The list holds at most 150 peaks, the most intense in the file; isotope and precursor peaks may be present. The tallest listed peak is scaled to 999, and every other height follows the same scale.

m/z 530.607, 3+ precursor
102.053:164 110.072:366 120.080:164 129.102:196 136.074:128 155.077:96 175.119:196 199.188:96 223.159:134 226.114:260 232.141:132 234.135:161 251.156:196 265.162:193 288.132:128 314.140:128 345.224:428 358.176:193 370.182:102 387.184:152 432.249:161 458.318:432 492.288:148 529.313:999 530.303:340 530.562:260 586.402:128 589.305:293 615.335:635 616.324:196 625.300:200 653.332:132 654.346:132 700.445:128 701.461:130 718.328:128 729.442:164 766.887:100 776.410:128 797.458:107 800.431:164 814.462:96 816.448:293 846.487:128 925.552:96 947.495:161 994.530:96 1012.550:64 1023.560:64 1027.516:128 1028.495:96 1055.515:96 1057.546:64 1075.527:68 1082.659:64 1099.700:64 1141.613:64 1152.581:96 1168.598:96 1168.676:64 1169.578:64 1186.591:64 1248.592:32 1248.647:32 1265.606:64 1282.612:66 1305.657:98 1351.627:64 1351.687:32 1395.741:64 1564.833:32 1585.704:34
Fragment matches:
175.119 → y1
345.224 → y3
432.249 → y4
265.162 → y5 2+
816.448 → y8
947.495 → y9
387.184 → b4
1057.546 → y10-H2O
1186.591 → y11-NH3
625.300 → b6-H2O
Top candidate: (+42.01)-TAATQQMSSLPSGLR
Assignment confidence: 0.98
PTMs: acetylation on the N-terminus; Elemental formula: C65H112N20O24S; Theoretical neutral mass: 1588.7879 Da; Intensity explained: 17%; Precursor neutral mass: 1588.799 Da; Order not fixed by the main ion series: T1-T4, S8-L10, G13-L14

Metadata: Sample organism: Cyprinus carpio. Conditions of this sample: material: skin mucus; treatment: Ichthyophthirius multifiliis exposure by cohabitation; time: 9 days post-exposure; group: exposed 9 days. Enzymatic digestion was performed using trypsin. The peptides were measured on TripleTOF 5600.